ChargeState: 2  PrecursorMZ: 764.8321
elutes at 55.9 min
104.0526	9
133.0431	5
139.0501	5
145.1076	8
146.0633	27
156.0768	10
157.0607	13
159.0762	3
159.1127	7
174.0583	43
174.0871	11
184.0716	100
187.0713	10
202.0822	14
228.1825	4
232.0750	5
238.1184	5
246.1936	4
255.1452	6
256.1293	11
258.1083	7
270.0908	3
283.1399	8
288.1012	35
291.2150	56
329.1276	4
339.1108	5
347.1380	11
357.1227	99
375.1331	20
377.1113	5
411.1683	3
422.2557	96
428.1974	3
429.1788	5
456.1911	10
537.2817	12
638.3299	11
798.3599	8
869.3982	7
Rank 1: (ac)-MNSVGEAC(cam)TDMK(itraq4)
Reliability: 99%
Chemical formula: C57[13C]3H101N16[15N]O23S3 | Share of listed intensity explained: 87% | Cleavages seen: 9 of 11 | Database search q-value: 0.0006 | From protein: TP53-regulated inhibitor of apoptosis 1 (TRIAP1, O43715) | Position in protein: 1-12 | Species: Homo sapiens | Neutral mass: 1527.650 Da
Peak assignments: imm M (104.0526), imm C(cam) (133.0431), whole tag (145.1076), a1 (146.0633), int. GE-CO (159.0762), b1 (174.0583), int. NS-CO (174.0871), int. NS-H2O (184.0716), int. GE (187.0713), int. NS (202.0822), int. AC(cam) (232.0750), int. GEA (258.1083), b2-H2O (270.0908), b2 (288.1012), y1 (291.2150), a3 (347.1380), b3-H2O (357.1227), b3 (375.1331), int. C(cam)TD (377.1113), y2 (422.2557), b4-H2O (456.1911), y3 (537.2817), y4 (638.3299), y5 (798.3599), y6 (869.3982)

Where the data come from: The sample was obtained from Homo sapiens. Quantitative proteomics comparing a metastatic clone of the colorectal cancer cell line HCT116 with its non-metastatic parent clone. Samples were iTRAQ 4-plex labelled (metastatic: 116/117. The sample: strain: HCT116; material: cells; health: colorectal cancer; itraq mix: metastatic clone (116, 117) vs non-metastatic parent clone (114, 115). Proteins were subjected to digestion with trypsin. The measurements were made on LTQ Orbitrap Velos.